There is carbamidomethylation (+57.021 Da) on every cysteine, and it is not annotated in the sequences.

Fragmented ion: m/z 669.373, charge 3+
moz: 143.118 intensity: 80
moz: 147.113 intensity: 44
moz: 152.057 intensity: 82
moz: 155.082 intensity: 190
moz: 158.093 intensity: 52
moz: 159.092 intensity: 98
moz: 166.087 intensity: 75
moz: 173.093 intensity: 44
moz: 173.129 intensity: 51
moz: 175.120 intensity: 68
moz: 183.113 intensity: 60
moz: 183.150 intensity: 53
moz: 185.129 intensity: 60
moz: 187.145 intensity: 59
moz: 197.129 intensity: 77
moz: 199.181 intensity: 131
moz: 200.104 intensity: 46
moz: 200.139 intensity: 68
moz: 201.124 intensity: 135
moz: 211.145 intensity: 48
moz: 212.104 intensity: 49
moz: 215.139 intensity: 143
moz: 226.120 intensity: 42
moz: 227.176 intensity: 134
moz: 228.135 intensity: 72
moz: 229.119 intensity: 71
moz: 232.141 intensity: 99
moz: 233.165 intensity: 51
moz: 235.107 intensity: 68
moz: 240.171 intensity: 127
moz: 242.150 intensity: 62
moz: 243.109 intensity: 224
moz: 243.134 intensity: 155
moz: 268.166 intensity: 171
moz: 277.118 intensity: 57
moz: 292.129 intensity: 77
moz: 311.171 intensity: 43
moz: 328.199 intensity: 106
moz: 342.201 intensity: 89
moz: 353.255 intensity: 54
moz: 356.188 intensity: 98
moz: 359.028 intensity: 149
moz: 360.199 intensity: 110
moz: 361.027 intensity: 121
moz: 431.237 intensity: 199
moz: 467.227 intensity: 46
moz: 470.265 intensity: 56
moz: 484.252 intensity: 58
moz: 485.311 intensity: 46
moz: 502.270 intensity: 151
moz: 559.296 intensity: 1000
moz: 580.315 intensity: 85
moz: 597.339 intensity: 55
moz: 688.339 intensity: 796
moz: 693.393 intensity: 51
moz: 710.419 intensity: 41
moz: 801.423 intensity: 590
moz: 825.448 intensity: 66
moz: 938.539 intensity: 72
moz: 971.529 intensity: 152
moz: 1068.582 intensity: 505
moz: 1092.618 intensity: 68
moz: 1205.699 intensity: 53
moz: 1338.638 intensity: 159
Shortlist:
- GANIQLLDLPGIIEGAAQGR, probability 0.99
Modified residues: none | Calculated mass: 2005.0956 Da | Share of listed intensity explained: 75% | Bond coverage: 15 of 19 | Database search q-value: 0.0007 | Taxon: Mus musculus | Observed mass: 2005.097 Da
Annotated peaks:
PG internal 155.082
y1-NH3 158.093
y1 175.120
LP-CO internal 183.150
LL-CO internal 199.181
AQ internal 200.104
NI-CO internal 200.139
LD-CO internal 201.124
LP internal 211.145
IE-CO internal 215.139
LL internal 227.176
NI internal 228.135
LD internal 229.119
y2 232.141
IQ internal 242.150
b3 243.109
IE internal 243.134
LPG internal 268.166
LLD internal 342.201
y3 360.199
y4 431.237
b5-NH3 467.227
QLLD internal 470.265
b5 484.252
y5 502.270
y6 559.296
b6-NH3 580.315
b6 597.339
y7 688.339
b7-NH3 693.393
b7 710.419
y8 801.423
b8 825.448
b9 938.539
y10 971.529
y11 1068.582
b12 1205.699

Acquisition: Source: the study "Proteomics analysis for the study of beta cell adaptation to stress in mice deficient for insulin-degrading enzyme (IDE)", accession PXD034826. Species of origin: Mus musculus. The sample: strain: NOD; material: pancreatic islets. Digestion enzyme: trypsin. Instrument for these spectra: timsTOF. Fragments with a clear isotope pattern were recalculated as singly charged ions.